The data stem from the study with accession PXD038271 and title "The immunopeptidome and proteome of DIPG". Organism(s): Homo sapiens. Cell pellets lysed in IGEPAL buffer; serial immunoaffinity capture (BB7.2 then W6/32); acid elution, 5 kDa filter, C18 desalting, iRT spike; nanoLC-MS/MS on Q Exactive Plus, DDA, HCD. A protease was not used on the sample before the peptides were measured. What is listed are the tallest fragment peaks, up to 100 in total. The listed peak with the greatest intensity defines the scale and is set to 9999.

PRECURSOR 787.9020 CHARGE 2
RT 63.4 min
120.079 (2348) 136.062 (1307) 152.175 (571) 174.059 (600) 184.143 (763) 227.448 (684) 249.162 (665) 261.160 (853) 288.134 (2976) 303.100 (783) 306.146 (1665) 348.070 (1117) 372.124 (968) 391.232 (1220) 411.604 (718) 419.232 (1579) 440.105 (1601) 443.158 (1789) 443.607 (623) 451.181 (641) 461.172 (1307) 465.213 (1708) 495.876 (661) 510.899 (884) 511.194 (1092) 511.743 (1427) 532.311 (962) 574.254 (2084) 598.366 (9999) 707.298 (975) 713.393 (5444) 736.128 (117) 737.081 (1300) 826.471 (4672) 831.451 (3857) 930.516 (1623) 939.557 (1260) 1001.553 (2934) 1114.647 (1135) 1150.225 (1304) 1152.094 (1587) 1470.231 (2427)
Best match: [+42.0106]-MESALAVPRLPPHD - 99%
Modifications: acetylation on the N-terminus; Chemical formula: C69H111N19O21S; Monoisotopic mass: 1573.7923 Da; Explained intensity: 26%; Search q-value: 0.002; Protein match: Trans-3-hydroxy-L-proline dehydratase (L3HYPDH, Q96EM0); Location: 1-14; Precursor neutral mass: 1573.789 Da; Order not fixed by the main ion series: S3-A4, P8-L10, P11-D14
Interpreted peaks: [(174.059, "b1"), (303.100, "b2"), (372.124, "b3-H2O"), (443.158, "b4-H2O"), (461.172, "b4"), (465.213, "y4"), (574.254, "b5"), (831.451, "y7"), (930.516, "y8"), (1001.553, "y9"), (1114.647, "y10")]